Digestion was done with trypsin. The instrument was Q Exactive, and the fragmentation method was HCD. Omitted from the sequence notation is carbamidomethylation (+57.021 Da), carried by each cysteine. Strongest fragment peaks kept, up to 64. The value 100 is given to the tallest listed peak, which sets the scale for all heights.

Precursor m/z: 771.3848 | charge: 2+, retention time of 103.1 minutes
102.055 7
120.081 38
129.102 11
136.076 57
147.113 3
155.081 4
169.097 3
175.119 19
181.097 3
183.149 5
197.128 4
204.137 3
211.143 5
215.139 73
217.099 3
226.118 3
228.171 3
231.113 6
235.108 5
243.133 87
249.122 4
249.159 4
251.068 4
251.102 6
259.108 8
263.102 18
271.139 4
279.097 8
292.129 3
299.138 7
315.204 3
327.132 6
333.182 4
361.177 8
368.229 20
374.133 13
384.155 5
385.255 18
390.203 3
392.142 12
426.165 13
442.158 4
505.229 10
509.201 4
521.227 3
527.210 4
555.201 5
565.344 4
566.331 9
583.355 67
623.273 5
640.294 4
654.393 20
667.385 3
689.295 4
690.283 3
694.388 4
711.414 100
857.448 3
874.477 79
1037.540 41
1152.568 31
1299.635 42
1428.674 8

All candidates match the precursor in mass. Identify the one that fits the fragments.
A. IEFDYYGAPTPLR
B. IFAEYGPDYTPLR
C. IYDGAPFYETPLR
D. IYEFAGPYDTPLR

A; IEFDYYGAPTPLR.

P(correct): 99%
Fragment matches:
711.414 → y7
243.133 → b2
874.477 → y8
215.139 → a2
583.355 → y5
136.076 → imm(Y)
1299.635 → y11
1037.540 → y9
120.081 → imm(F)
1152.568 → y10
654.393 → y6
368.229 → y3-NH3
175.119 → y1
263.102 → int FD
385.255 → y3
426.165 → int FDY
374.133 → int EFD-H2O
392.142 → int EFD
505.229 → b4
566.331 → y5-NH3
279.097 → int DY
1428.674 → y12
299.138 → int YY-CO
102.055 → imm(E)
251.102 → int DY-CO
327.132 → int YY
235.108 → int FD-CO
211.143 → int PL
384.155 → int YYG
183.149 → int PL-CO
565.344 → y5-H2O
442.158 → int DYY
694.388 → y7-NH3
226.118 → int GAP
292.129 → int YGA
857.448 → y8-NH3
390.203 → b3
169.097 → int AP